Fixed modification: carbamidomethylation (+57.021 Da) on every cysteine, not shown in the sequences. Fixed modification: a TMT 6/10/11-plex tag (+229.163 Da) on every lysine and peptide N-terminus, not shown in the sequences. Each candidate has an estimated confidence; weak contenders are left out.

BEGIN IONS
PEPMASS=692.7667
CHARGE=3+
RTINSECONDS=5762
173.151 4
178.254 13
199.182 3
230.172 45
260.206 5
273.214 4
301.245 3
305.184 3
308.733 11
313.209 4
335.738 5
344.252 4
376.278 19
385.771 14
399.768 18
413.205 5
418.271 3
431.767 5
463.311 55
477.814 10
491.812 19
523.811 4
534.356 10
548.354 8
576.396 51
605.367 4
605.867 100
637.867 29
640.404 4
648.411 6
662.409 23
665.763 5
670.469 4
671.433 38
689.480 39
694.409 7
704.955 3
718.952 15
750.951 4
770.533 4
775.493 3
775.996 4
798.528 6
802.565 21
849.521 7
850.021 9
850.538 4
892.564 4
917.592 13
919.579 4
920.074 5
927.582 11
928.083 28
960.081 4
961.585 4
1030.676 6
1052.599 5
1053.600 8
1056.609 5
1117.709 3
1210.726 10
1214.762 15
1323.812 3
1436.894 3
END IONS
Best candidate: M[Oxidation]KQPSLDILLSK [0.99]
Modified residues: oxidation on M1; Theoretical neutral mass: 2075.2633 Da; Matched intensity: 49%; Bond coverage: 10 of 11; Measured neutral mass: 2075.278 Da
Peak annotations:
376.28: y1
463.31: y2
576.40: y3
689.48: y4
802.57: y5
917.59: y6
1030.68: y7
1117.71: y8
1214.76: y9
850.54: y11++
431.77: b3++
523.81: b5++
637.87: b7++
694.41: b8++
750.95: b9++
670.47: b2-CH4SO
798.53: b3-CH4SO
1210.73: b7-CH4SO
1323.81: b8-CH4SO
1436.89: b9-CH4SO
671.43: precursor-CH4SO+++
413.21: int(PSLD)
230.17: intact tag

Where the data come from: Sampled organism(s): Desulfitobacterium hafniense DCB-2. Sample details: strain: DCB-2; material: cells; extract: OFF-Gel peptide fraction; fraction: 11. Protease: trypsin. Instrument: Orbitrap Fusion Lumos; fragmentation: HCD.